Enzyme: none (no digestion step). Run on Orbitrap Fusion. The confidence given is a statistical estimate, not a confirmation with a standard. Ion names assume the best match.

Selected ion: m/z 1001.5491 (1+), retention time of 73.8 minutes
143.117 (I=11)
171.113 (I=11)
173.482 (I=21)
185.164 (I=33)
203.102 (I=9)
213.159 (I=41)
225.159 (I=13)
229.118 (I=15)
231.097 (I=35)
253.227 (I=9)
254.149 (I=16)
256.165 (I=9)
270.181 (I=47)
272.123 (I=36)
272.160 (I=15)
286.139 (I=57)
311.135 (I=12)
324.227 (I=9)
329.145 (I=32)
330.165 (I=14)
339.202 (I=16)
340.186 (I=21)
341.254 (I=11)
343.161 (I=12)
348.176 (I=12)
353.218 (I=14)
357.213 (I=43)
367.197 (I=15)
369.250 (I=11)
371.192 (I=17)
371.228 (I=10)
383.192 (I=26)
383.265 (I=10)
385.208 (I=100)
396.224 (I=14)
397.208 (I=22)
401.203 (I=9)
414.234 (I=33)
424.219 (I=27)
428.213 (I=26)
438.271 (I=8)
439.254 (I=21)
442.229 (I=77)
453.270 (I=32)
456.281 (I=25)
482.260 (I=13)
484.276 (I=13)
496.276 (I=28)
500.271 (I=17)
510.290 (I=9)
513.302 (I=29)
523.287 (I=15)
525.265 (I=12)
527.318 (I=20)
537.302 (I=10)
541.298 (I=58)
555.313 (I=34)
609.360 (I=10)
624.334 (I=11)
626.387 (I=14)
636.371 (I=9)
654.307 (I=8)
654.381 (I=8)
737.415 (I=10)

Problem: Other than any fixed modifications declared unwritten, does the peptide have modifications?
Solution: No, nothing to report.

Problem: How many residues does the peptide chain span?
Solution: 10 residues long.

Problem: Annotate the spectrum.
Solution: [(348.18, "y3+"), (213.16, "b2+"), (270.18, "b3+"), (385.21, "b4+"), (484.28, "b5+"), (541.30, "b6+"), (654.38, "b7+"), (229.12, "y2-H2O+"), (330.17, "y3-H2O+"), (500.27, "y5-H2O+"), (523.29, "b6-H2O+"), (636.37, "b7-H2O+"), (737.42, "b8-H2O+"), (185.16, "a2+"), (357.21, "a4+"), (456.28, "a5+"), (513.30, "a6+"), (626.39, "a7+"), (254.15, "int(GIT-H2O)"), (272.12, "int(GDV)"), (272.16, "int(GIT)"), (286.14, "int(LGD)"), (329.15, "int(GDVG)"), (371.23, "int(VGIT)"), (401.20, "int(GITE)")]

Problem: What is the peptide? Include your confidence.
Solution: VLGDVGITEV
P(correct): 99%